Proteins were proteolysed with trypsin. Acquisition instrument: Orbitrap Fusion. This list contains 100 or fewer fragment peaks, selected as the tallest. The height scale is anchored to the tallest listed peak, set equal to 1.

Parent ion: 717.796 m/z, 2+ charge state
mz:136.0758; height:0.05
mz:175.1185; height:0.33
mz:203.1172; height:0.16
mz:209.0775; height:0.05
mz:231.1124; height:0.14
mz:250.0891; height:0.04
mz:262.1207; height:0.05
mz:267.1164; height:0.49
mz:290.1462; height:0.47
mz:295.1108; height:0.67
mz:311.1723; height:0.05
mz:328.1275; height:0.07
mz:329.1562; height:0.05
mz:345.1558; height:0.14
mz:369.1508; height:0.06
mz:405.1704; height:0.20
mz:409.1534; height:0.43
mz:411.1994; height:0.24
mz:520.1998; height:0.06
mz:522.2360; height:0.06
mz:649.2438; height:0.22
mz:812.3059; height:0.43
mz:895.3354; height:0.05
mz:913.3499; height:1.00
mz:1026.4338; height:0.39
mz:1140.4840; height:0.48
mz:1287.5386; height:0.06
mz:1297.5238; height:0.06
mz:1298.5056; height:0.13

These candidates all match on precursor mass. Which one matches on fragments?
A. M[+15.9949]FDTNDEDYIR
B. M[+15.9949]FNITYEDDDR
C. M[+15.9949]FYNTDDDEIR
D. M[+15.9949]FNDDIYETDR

Result: B, M[+15.9949]FNITYEDDDR. b and y ions matched in the spectrum: 4 for A, 13 for B, 4 for C and 7 for D.

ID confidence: almost certain, 99%
Peak labels: {"175.1185": "y1", "290.1462": "y2", "405.1704": "y3", "520.1998": "y4", "649.2438": "y5", "812.3059": "y6", "913.3499": "y7", "1026.4338": "y8", "1140.4840": "y9", "1287.5386": "y10", "295.1108": "b2", "409.1534": "b3", "522.2360": "b4", "895.3354": "y7-H2O", "231.1124": "b2-CH4SO", "345.1558": "b3-CH4SO", "267.1164": "a2", "262.1207": "int FN", "136.0758": "imm(Y)"}